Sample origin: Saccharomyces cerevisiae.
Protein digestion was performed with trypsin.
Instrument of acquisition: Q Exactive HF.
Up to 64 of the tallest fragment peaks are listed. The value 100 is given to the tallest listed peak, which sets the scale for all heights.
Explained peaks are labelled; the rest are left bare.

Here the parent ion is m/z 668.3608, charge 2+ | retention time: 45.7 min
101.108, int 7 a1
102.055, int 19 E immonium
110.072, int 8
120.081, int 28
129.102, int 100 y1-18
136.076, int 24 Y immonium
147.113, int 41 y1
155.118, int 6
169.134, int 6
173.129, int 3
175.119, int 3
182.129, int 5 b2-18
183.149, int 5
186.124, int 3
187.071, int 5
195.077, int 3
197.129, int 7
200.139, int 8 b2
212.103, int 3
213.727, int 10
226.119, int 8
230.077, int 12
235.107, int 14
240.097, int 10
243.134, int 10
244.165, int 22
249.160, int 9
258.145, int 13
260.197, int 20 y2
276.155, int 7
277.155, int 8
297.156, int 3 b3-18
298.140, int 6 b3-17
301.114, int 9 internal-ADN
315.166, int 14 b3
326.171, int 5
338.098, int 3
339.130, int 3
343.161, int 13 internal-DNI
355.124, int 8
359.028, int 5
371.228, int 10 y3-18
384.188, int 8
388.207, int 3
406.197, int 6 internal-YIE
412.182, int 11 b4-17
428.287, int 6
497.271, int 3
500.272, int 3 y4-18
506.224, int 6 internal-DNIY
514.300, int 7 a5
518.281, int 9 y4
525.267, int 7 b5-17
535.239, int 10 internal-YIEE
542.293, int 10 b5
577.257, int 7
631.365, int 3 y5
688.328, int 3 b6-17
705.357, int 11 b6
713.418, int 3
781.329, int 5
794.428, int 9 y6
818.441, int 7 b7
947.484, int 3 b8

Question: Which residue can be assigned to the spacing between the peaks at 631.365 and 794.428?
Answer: A difference of 163.063 is observed; it matches tyrosine (Y), residue mass 163.063.

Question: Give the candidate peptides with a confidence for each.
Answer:
  KADNIYIEEIK [99%]

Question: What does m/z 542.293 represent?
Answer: The peak at m/z 542.293 belongs to b5, i.e. the first 5 residues (KADNI), charge 1+.